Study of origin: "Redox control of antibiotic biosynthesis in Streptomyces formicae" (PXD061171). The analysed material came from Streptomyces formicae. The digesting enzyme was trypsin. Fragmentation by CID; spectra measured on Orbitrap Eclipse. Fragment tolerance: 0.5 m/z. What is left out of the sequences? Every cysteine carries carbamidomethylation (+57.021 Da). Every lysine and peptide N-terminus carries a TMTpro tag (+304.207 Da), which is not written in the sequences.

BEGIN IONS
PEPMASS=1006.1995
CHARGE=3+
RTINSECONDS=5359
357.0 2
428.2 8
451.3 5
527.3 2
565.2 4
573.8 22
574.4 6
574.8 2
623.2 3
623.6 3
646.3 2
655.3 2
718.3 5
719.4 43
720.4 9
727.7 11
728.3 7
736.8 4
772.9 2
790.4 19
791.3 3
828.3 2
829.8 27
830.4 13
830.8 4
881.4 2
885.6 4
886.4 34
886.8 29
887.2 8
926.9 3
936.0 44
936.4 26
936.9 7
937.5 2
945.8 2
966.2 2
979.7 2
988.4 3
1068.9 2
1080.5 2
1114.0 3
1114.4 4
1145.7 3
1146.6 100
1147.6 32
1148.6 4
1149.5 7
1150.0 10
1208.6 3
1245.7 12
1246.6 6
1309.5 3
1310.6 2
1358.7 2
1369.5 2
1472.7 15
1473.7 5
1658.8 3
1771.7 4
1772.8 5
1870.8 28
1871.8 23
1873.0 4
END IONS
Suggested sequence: EGINYAQQTYWIVPCVAPGNK
Chance of being right: 0.99
Next best: n/a
Modifications: only the fixed ones; Chemical formula: C125[13C]14H212N30[15N]4O38S; Calculated monoisotopic mass: 3015.5774 Da; Share of listed intensity explained: 73%; Protein's organism: Streptomyces formicae; Order not shown by the fragments: E1-N4, A6-Q7, P14-V16, P18-G19
Fragment assignments: 451.3 y1, 565.2 y2, 573.8 y8++, 655.3 b9++, 718.3 b4, 719.4 y4, 720.4 y4 isotope, 727.7 b10-H2O++, 736.8 b10++, 772.9 y11++, 790.4 y5, 791.3 y5 isotope, 829.8 b11++, 881.4 b5, 886.4 b12++, 926.9 b13-H2O++, 936.0 b13++, 1080.5 b7, 1114.0 b16++, 1146.6 y8, 1147.6 y8 isotope, 1149.5 b17++, 1208.6 b8, 1245.7 y9, 1246.6 y9 isotope, 1309.5 b9, 1310.6 b9 isotope, 1358.7 y10, 1472.7 b10, 1473.7 b10 isotope, 1658.8 b11, 1870.8 b13, 1871.8 b13 isotope